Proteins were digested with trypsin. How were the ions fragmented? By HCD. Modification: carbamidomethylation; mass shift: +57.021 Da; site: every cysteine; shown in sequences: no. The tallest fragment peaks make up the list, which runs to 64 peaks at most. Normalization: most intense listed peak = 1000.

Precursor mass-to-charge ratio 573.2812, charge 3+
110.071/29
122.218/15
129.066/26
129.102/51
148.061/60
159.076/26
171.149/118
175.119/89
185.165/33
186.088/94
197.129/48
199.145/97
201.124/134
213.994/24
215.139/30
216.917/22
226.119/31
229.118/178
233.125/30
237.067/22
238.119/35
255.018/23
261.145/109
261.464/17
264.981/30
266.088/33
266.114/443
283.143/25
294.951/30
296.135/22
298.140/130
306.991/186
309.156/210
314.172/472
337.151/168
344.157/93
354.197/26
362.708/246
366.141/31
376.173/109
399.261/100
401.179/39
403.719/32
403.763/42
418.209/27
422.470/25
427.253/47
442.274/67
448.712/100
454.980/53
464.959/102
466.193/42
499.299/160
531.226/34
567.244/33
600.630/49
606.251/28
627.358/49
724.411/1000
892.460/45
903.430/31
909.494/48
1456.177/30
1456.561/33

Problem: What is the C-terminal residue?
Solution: R = arginine.

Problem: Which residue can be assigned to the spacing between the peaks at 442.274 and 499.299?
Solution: For a gap of 57.025, the match is glycine (G), with residue mass 57.021.

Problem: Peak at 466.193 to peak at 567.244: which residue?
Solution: Subtraction gives 101.051, which matches the residue mass of threonine (T) (101.048).

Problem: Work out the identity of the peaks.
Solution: 724.41: y7, 266.11: b3, 362.71: y7²⁺, 309.16: a4, 337.15: b4, 499.30: y5, 298.14: internal-PAE, 186.09: internal-GQ, 344.16: internal-TGGQ, 175.12: y1, 442.27: y4, 627.36: y6, 909.49: y9, 892.46: y9-NH3, 466.19: b5, 238.12: a3, 567.24: b6, 226.12: internal-QP, 606.25: b7-H2O, 354.20: y7-NH3²⁺, 159.08: internal-TG, 283.14: internal-GQP

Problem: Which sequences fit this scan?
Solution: [Gln->pyro-Glu]-QGPAETGGQGQPQGPGLR (prob. 99%)